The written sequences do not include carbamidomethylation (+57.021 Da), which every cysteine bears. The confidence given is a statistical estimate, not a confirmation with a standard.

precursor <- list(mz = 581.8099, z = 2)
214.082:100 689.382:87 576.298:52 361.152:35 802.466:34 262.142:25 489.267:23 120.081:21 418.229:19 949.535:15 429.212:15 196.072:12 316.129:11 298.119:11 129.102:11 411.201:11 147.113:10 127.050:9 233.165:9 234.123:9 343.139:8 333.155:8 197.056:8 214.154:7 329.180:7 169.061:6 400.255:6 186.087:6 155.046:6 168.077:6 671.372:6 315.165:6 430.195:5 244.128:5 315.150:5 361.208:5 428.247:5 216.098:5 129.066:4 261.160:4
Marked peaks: 147.11 -> y1+ | 262.14 -> y2+ | 361.21 -> y3+ | 418.23 -> y4+ | 489.27 -> y5+ | 576.30 -> y6+ | 689.38 -> y7+ | 802.47 -> y8+ | 949.54 -> y9+ | 214.08 -> b2+ | 361.15 -> b3+ | 129.10 -> y1-H2O+ | 244.13 -> y2-H2O+ | 671.37 -> y7-H2O+ | 196.07 -> b2-H2O+ | 197.06 -> b2-NH3+ | 343.14 -> b3-H2O+ | 186.09 -> a2+ | 333.16 -> a3+ | 129.07 -> int. AG | 216.10 -> int. SAG | 233.17 -> int. FI-CO | 261.16 -> int. FI | 315.17 -> int. SAGV | 329.18 -> int. LSAG | 120.08 -> F immonium
Shortlist:
- [Acetyl]-GNFILSAGVDK: favoured
Observed mass: 1161.605 Da

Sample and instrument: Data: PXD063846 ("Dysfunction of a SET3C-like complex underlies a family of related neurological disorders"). Taxonomy: Mus musculus. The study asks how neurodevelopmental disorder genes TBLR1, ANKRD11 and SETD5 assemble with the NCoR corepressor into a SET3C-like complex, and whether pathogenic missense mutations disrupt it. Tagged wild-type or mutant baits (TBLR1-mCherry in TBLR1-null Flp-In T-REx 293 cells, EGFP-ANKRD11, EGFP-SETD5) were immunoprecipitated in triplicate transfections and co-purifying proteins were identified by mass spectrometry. Experimental condition: strain: Flp-In T-REx 293; material: cells; genotype: TBLR1 knockout; treatment: bait: wild-type TBLR1-mCherry. Peptides were produced with trypsin as the protease. Fragmentation was carried out by HCD.